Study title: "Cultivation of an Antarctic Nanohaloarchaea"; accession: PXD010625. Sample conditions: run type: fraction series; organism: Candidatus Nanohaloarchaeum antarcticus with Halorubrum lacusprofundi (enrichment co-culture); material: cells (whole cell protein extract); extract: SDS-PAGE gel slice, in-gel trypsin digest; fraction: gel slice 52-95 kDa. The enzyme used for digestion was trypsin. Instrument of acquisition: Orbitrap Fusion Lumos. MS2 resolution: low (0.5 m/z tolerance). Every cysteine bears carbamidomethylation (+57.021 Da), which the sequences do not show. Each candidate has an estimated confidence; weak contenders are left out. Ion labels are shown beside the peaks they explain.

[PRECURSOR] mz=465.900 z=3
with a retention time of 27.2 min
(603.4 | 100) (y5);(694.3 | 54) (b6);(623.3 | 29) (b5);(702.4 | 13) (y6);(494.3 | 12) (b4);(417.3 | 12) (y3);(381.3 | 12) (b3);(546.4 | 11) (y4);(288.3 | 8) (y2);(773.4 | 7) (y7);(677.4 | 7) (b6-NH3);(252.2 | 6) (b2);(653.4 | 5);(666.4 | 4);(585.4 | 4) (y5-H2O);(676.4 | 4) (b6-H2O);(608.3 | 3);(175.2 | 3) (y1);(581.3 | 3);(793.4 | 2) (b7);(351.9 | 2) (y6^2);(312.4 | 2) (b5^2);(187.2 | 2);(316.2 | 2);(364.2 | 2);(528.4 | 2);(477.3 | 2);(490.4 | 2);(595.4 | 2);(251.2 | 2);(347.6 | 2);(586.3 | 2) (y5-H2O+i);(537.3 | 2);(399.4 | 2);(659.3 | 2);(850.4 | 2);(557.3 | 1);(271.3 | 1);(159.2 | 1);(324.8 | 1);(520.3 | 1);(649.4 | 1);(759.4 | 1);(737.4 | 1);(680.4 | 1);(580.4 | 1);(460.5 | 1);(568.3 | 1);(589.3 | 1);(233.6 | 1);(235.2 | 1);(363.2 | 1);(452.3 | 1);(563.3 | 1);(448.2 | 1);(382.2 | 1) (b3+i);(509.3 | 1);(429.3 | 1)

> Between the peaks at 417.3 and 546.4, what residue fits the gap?
The gap amounts to 129.1; the matching residue is glutamate (E) at residue mass 129.0.

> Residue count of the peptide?
12 residues long.

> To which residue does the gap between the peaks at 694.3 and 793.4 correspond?
Here the gap is 99.1, a match for valine (V) with its residue mass of 99.1.

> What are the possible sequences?
  NHEIEAVGEELR (almost certain, 99%)

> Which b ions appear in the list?
b2, b3, b4, b5, b6 and b7.